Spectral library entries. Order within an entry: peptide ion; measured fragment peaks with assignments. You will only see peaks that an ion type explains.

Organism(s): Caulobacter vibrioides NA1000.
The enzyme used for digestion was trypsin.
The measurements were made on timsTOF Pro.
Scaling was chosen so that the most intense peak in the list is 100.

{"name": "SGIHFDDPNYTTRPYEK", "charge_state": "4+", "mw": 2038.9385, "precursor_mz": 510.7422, "msms": [[308.170, 11, "internal GIH"], [395.199, 24, "b4"], [400.163, 25, "internal HFD"], [423.549, 13, "y10+++"], [447.741, 33, "y7++"], [515.190, 19, "internal HFDD"], [522.266, 7, "internal YTTR"], [529.273, 17, "y8++"], [536.268, 26, "y4"], [542.277, 14, "b5"], [626.304, 15, "y10-NH3++"], [634.814, 24, "y10++"], [657.305, 18, "b6"], [754.318, 13, "b7-H2O"], [772.326, 100, "b7"], [793.420, 35, "y6"], [869.393, 13, "b8"], [1057.534, 12, "y8"], [1154.541, 19, "y9-NH3"], [1935.893, 18, "y16-NH3"]]}
Confidence in the match: near certain, 99%

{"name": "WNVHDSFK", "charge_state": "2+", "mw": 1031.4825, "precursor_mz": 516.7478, "msms": [[284.103, 12, "b2-NH3"], [301.127, 23, "b2"], [400.195, 11, "b3"], [496.240, 38, "y4"], [615.287, 11, "y5-H2O"], [633.305, 46, "y5"], [635.256, 16, "b5-NH3"], [652.285, 28, "b5"], [722.286, 63, "b6-NH3"], [732.369, 100, "y6"], [846.410, 68, "y7"], [869.364, 32, "b7-NH3"]]}
Confidence in the match: near certain, 99%